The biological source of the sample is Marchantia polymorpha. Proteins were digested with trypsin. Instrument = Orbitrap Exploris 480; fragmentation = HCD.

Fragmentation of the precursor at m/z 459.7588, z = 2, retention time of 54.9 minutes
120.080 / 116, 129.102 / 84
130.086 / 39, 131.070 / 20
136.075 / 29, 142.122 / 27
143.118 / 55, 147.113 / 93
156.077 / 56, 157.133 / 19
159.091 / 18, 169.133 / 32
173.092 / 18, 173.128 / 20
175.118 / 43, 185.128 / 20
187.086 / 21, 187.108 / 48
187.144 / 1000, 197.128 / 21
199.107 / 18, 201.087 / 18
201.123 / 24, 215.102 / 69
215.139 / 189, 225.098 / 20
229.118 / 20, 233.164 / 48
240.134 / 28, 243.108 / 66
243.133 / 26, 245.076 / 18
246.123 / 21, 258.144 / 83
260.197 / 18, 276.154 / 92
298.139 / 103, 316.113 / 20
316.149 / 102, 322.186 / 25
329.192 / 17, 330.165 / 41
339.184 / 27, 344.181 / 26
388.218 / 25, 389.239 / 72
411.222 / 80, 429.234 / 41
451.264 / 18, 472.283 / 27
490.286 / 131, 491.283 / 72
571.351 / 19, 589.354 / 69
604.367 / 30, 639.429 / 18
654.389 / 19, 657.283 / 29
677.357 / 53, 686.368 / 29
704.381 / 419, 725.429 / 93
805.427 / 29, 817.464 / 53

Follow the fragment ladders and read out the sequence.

The precursor is at m/z 459.7588, its charge is 2+, and its neutral mass is 917.503 Da.

The y series is read from the C-terminus and starts from water plus a proton (19.018):
y1 147.113: +128.095 = K
y2 276.154: +129.041 = E
y3 389.239: +113.085 = L/I
y4 490.286: +101.047 = T
y5 589.354: +99.068 = V
y6 704.381: +115.027 = D
y7 817.464: +113.083 = L/I
Gap from the last y ion to MH+: 101.05 = T

We read the b series from the N-terminus, starting from a proton (1.007):
b2 215.139: +214.132 = tentatively L/I + T, order unknown
b3 330.165: +115.026 = D
b4 429.234: +99.069 = V

The peptide TLDVTLEK is the match, with a theoretical mass of 917.507 Da. Telling L from I takes more than these masses.

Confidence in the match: confident, 99%
Matched peaks: a2 at 187.144 | y6 at 704.381 | b2 at 215.139 | y4 at 490.286 | int DVT-18 at 298.139 | int DVT at 316.149 | y1 at 147.113 | y2 at 276.154 | y1-18 at 129.102 | y2-18 at 258.144 | b4-18 at 411.222 | y3 at 389.239 | int DV at 215.102 | y5 at 589.354 | y7 at 817.464 | int DV-28 at 187.108 | b3 at 330.165 | b4 at 429.234 | y1-17 at 130.086 | y6-18 at 686.368 | y6-17^2 at 344.181 | int LE at 243.133 | int VT at 201.123 | b2-18 at 197.128 | int LD at 229.118 | int VT-28 at 173.128